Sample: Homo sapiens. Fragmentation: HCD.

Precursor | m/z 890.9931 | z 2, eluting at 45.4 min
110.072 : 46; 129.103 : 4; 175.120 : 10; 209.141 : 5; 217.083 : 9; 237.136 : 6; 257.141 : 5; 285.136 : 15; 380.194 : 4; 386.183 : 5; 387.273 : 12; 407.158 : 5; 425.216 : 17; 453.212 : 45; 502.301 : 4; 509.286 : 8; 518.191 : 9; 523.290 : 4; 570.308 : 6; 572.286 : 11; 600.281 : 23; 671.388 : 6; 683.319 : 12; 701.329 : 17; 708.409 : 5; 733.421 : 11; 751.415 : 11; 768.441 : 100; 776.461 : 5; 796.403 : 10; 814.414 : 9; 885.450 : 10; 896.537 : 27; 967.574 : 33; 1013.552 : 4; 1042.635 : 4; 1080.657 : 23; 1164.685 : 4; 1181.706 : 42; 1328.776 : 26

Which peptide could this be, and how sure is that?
{"SEVHFTLAKPPSVVNR": 0.99}

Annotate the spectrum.
110.07 [imm. H]; 175.12 [y1]; 209.14 [int. VH-CO]; 217.08 [b2]; 237.14 [int. VH]; 257.14 [int. HF-CO]; 285.14 [int. HF]; 386.18 [int. HFT]; 425.22 [a4]; 453.21 [b4]; 572.29 [a5]; 600.28 [b5]; 671.39 [y6]; 683.32 [b6-H2O]; 701.33 [b6]; 733.42 [y13 2+]; 751.42 [y7-NH3]; 768.44 [y7]; 796.40 [b7-H2O]; 814.41 [b7]; 885.45 [b8]; 896.54 [y8]; 967.57 [y9]; 1013.55 [b9]; 1080.66 [y10]; 1164.69 [y11-NH3]; 1181.71 [y11]; 1328.78 [y12]

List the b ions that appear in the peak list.
b2, b4, b5, b6, b7, b8 and b9.

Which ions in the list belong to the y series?
y1, y6, y7, y8, y9, y10, y11, y12 and y13.

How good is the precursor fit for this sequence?
m/z (calc) = 890.9889; error = +4.8 ppm.